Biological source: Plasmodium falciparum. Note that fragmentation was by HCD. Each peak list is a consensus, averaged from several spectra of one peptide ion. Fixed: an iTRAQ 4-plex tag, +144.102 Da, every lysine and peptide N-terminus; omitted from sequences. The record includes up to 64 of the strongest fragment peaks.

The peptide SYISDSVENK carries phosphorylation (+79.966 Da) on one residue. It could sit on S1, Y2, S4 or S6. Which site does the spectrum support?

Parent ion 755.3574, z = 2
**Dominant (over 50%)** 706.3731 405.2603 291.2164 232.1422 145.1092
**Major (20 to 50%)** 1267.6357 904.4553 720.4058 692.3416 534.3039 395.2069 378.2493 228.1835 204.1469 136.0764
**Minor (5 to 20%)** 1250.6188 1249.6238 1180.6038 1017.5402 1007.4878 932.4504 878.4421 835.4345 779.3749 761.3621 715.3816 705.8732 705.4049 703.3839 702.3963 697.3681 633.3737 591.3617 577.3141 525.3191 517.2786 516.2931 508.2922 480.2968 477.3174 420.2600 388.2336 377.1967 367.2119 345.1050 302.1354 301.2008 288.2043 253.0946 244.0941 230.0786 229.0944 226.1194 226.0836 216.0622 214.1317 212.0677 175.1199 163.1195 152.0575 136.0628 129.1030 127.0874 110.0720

The peptide is SYIS[Phospho]DSVENK; the site is S4. Agreement with b2 at 395.2069 and b3 at 508.2922 is found for S4 but not for Y2. Modification at S4 explains y5 at 720.4058 and y6 at 835.4345; modification at S6 does not. The observation of b1 at 232.1422, b2 at 395.2069 and b3 at 508.2922 is consistent with S4 and inconsistent with S1.

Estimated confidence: very high, 98%
Explained peaks: 291.2164 = y1 | 405.2603 = y2 | 534.3039 = y3 | 633.3737 = y4 | 720.4058 = y5 | 835.4345 = y6 | 232.1422 = b1 | 395.2069 = b2 | 508.2922 = b3 | 388.2336 = y2-17 | 516.2931 = y3-18 | 517.2786 = y3-17 | 702.3963 = y5-18 | 703.3839 = y5-17 | 904.4553 = y7-98 | 1017.5402 = y8-98 | 1180.6038 = y9-98 | 377.1967 = b2-18 | 577.3141 = b4-98 | 692.3416 = b5-98 | 779.3749 = b6-98 | 878.4421 = b7-98 | 1007.4878 = b8-98 | 204.1469 = a1 | 367.2119 = a2 | 480.2968 = a3 | 706.3731 = prec-98(2+) | 226.0836 = internal EN-18 | 244.0941 = internal EN | 302.1354 = internal DSV | 136.0764 = Imm-Y | 145.1092 = intact tag